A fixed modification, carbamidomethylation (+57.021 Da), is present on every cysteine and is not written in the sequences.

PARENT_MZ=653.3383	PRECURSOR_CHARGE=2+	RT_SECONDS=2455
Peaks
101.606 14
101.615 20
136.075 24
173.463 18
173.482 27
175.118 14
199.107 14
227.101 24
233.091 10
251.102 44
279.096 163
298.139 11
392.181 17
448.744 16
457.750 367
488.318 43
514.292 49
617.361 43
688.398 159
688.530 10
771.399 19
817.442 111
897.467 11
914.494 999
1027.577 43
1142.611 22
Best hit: YDIPEAETVIR - 0.99
Mods: none
Calculated monoisotopic mass: 1304.6612 Da
Share of listed intensity explained: 95%
Bond coverage: 8 of 10
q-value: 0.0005
Taxon: Schizosaccharomyces japonicus
Precursor neutral mass: 1304.662 Da
What each peak is: imm Y 136.075; y1 175.118; int(PE-28) 199.107; int(PE) 227.101; a2 251.102; b2 279.096; int(PEA) 298.139; b3 392.181; y8-18^2 448.744; y8^2 457.750; y4 488.318; y9^2 514.292; y5 617.361; y6 688.398; y7 817.442; y8-17 897.467; y8 914.494; y9 1027.577; y10 1142.611

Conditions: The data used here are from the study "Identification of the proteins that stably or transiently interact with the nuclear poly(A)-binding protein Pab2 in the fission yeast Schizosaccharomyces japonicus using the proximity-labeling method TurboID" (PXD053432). Biological source: Schizosaccharomyces japonicus. Conditions of this sample: material: vegetative cells; genotype: parental strain (untagged); treatment: no bait (parental control); extract: streptavidin enrichment of biotinylated proteins. Peptides were generated by digestion with trypsin. Instrument: Orbitrap Fusion, HCD.